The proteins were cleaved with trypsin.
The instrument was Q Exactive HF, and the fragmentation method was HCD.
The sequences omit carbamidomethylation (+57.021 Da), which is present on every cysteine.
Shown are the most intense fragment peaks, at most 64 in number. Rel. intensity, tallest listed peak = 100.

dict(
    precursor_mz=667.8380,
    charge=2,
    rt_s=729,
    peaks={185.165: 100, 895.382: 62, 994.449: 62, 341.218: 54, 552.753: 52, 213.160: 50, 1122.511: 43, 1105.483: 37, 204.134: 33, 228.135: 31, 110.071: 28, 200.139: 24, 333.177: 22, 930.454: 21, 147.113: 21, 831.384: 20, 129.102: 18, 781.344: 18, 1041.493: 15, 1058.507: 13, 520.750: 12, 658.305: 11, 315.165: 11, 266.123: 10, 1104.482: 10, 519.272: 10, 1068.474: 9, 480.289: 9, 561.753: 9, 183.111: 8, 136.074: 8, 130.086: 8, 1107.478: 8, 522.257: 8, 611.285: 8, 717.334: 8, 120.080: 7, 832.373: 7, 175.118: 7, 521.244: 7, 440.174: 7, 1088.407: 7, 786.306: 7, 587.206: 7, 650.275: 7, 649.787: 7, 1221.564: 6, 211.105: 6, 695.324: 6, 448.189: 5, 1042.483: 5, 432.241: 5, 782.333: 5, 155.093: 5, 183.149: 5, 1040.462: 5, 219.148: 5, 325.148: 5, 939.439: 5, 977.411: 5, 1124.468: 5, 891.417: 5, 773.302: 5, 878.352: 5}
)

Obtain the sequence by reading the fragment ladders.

Neutral mass 1333.661 Da (precursor m/z 667.8380, 2+).

y series (read from the C-terminus; start 19.018, water plus a proton):
y1 147.113: +128.095 = K
y2 204.134: +57.021 = G
y3 333.177: +129.043 = E
y4 432.241: +99.064 = V
y5 519.272: +87.031 = S
y7 781.344: +262.072 = a gap that could be D + M(+15.99), or M + M
y8 895.382: +114.038 = N
y9 994.449: +99.067 = V
y10 1122.511: +128.062 = Q
y11 1221.564: +99.053 = V
Going from the last y ion to the whole peptide (MH+): 113.10 = L/I

b series (read from the N-terminus; start 1.007, a proton):
b2 213.160: +212.153 = a gap that could be L/I + V
b3 341.218: +128.058 = Q

Together the steps give LVQVN[262.072 Da]SVEGK, with each open stretch written as its mass. L stands for leucine or isoleucine, which have the same mass.

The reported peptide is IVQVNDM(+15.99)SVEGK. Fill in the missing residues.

262.072 Da is DM(+15.99), whose residues add up to 262.062.
Total: 1333.655 Da calculated, 1333.661 Da from the precursor.

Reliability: 99%
Identified fragments: a2 185.165, y8 895.382, y9 994.449, b3 341.218, y10-H2O++ 552.753, b2 213.160, y10 1122.511, y10-NH3 1105.483, y2 204.134, int VQ 228.135, int VQ-CO 200.139, y3 333.177, y9-CH4SO 930.454, y1 147.113, y8-CH4SO 831.384, y1-H2O 129.102, y7 781.344, y10-CH4SO 1058.507, y3-H2O 315.165, y10-H2O 1104.482, y5 519.272, y10++ 561.753, y1-NH3 130.086, y11++ 611.285, y11 1221.564, y8++ 448.189, y4 432.241, y6-NH3++ 325.148, y9-NH3 977.411, y8-NH3 878.352